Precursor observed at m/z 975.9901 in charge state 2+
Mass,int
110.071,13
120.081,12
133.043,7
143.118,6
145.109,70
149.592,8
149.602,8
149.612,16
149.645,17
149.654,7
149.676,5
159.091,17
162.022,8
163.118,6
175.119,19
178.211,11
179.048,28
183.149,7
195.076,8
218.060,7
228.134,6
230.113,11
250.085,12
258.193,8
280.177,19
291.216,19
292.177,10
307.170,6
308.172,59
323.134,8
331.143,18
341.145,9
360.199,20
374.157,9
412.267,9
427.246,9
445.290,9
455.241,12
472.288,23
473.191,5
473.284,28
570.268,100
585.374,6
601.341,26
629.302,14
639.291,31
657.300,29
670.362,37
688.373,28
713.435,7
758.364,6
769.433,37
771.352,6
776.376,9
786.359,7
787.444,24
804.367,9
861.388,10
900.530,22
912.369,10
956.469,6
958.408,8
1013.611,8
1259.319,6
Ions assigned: 133.043 -> imm C(cam) | 145.109 -> whole tag | 179.048 -> y1 | 250.085 -> y2 | 331.143 -> LC[Carbamidomethyl]G internal | 360.199 -> b2 | 445.290 -> a3 | 473.284 -> b3 | 601.341 -> b4 | 670.362 -> b5-H2O | 688.373 -> b5 | 769.433 -> b6-H2O | 787.444 -> b6 | 900.530 -> b7 | 1013.611 -> b8
Sequences that fit: {"[iTRAQ4plex]-SQLQSVLLC[Carbamidomethyl]GIETQAC[Carbamidomethyl]": "99%"}
Modified residues: an iTRAQ 4-plex tag on the N-terminus, carbamidomethylation on C9 and carbamidomethylation on C16
Molecular formula: C78[13C]3H139N22[15N]O28S2
Precursor mass error: -0.8 ppm
Intensity explained: 36%
Bonds covered: 9 of 15
From protein: Isochorismatase domain-containing protein 2A (Isoc2a, P85094)
Residues: 99-114
Species: Mus musculus
Peptide ends: one end was not made by the enzyme
Order not fixed by the main ion series: S1-Q2, C9-Q14

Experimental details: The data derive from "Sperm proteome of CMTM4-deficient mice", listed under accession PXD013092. Species of origin: Mus musculus. Recorded for this sample: material: sperm; itraq mix: Cmtm4 knockout and wild type. Digestion of the proteins employed trypsin. Note that the instrument was Q Exactive.